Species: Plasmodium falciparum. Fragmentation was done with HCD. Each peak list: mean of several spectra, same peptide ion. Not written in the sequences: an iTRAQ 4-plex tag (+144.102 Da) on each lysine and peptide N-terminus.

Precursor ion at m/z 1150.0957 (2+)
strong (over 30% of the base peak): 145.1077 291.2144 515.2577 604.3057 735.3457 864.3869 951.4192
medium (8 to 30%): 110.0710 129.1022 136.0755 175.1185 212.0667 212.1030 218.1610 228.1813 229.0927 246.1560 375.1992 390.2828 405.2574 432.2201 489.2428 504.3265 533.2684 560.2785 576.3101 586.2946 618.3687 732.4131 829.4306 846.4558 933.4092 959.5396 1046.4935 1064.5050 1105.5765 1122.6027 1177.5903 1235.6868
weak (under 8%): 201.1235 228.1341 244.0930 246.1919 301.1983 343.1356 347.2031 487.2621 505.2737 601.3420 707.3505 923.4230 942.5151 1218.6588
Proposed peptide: TEGTAMESLLYLNNNNVK
Confidence: 99%
PTMs: only the fixed ones | Chemical formula: C93[13C]6H163N25[15N]2O33S | Species: Plasmodium falciparum
Identified fragments: {"291.2144": "y1", "390.2828": "y2", "504.3265": "y3", "618.3687": "y4", "732.4131": "y5", "846.4558": "y6", "959.5396": "y7", "1122.6027": "y8", "1235.6868": "y9", "246.1560": "b1", "375.1992": "b2", "432.2201": "b3", "533.2684": "b4", "604.3057": "b5", "735.3457": "b6", "864.3869": "b7", "951.4192": "b8", "1064.5050": "b9", "1177.5903": "b10", "601.3420": "y4-NH3", "829.4306": "y6-NH3", "942.5151": "y7-NH3", "1105.5765": "y8-NH3", "1218.6588": "y9-NH3", "515.2577": "b4-H2O", "586.2946": "b5-H2O", "933.4092": "b8-H2O", "1046.4935": "b9-H2O", "218.1610": "a1", "347.2031": "a2", "505.2737": "a4", "576.3101": "a5", "707.3505": "a6", "923.4230": "a8", "201.1235": "int SL", "228.1341": "int LN", "229.0927": "int NN", "343.1356": "int NNN", "136.0755": "Y immonium", "145.1077": "whole tag"}